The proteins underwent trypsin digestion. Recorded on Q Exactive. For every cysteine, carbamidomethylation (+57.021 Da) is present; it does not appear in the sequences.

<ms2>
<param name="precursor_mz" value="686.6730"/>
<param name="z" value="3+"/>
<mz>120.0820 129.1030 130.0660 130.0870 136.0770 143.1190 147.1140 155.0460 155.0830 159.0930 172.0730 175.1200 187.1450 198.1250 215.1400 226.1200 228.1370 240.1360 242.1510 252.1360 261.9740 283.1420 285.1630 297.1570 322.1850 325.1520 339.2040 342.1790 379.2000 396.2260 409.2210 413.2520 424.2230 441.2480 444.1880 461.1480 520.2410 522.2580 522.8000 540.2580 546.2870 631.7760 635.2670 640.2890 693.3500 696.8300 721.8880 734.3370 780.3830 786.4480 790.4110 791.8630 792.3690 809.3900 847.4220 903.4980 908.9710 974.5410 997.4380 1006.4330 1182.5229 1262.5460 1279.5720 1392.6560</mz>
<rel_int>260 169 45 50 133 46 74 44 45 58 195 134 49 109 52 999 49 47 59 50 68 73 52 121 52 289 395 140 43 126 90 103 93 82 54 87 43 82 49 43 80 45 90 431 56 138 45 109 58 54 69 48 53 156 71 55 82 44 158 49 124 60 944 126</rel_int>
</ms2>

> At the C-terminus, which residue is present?
R = arginine.

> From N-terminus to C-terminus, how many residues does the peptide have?
Residues: 19.

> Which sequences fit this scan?
GNLGVPQLPGQGCSFHSFR
Est. probability: 0.99
Other contenders: nothing close

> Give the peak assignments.
y(1)+ 175.1200, y(3)+ 409.2210, y(4)+ 546.2870, y(5)+ 693.3500, y(6)+ 780.3830, y(8)+ 997.4380, y(10)+ 1182.5229, y(11)+ 1279.5720, y(11)++ 640.2890, y(12)+ 1392.6560, y(12)++ 696.8300, y(14)++ 809.3900, b(2)+ 172.0730, b(4)+ 342.1790, b(5)+ 441.2480, y(11)-NH3+ 1262.5460, y(11)-NH3++ 631.7760, b(2)-NH3+ 155.0460, b(4)-NH3+ 325.1520, b(5)-NH3+ 424.2230, a(5)+ 413.2520, int PG 155.0830, int PQ-CO 198.1250, int PQ 226.1200, int NL 228.1370, int QL 242.1510, int PGQ 283.1420, int PQL 339.2040, int QLPG 396.2260, F immonium 120.0820